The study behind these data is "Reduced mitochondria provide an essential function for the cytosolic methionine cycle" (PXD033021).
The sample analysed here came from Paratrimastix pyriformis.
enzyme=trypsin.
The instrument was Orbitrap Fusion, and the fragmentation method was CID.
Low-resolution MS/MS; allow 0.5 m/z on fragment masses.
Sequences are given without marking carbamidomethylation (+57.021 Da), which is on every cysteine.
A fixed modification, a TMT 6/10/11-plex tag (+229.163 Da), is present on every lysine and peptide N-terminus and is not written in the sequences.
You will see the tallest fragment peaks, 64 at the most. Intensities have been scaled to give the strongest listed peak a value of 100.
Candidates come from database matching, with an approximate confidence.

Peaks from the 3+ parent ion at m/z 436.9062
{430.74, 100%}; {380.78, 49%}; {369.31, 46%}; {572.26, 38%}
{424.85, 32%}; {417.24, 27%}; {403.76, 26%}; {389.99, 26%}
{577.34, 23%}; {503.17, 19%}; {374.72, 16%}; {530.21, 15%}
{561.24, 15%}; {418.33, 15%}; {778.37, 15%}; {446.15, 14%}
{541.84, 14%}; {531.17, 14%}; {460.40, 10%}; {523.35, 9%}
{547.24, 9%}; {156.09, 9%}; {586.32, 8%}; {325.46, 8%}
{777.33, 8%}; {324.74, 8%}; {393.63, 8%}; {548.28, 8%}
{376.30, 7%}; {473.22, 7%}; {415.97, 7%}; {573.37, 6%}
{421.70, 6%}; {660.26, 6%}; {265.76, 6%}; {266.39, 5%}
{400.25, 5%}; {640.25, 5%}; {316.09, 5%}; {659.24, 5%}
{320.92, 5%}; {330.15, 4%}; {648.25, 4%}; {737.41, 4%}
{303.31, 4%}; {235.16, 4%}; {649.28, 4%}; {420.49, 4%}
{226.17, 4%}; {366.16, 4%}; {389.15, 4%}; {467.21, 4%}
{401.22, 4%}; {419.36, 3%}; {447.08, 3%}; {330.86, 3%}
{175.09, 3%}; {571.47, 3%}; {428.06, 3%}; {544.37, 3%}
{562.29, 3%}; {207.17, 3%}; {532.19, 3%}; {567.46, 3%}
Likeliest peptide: WGVPHIYAH
Certainty: near certain
Other possibilities: -
Formula: C61[13C]4H90N15[15N]O13
Intensity explained: 45%
Backbone bonds with an ion: 7 of 8
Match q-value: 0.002
From protein: Penicillin acylase 2 (PAPYR_10525, A0ABQ8UCX8)
Residues: 41-49
Specificity: one end was not made by the enzyme
Residues whose order the peaks leave open: W1-G2
Assigned peaks: prec-18(3+) (430.74) | y6(2+) (369.31) | b3 (572.26) | b5(2+) (403.76) | y3 (389.99) | b8(2+) (577.34) | y4 (503.17) | b7(2+) (541.84) | b6(2+) (460.40) | y1 (156.09) | b2 (473.22) | b3 M+1 (573.37) | y5 (640.25) | y6 (737.41) | a3 (544.37)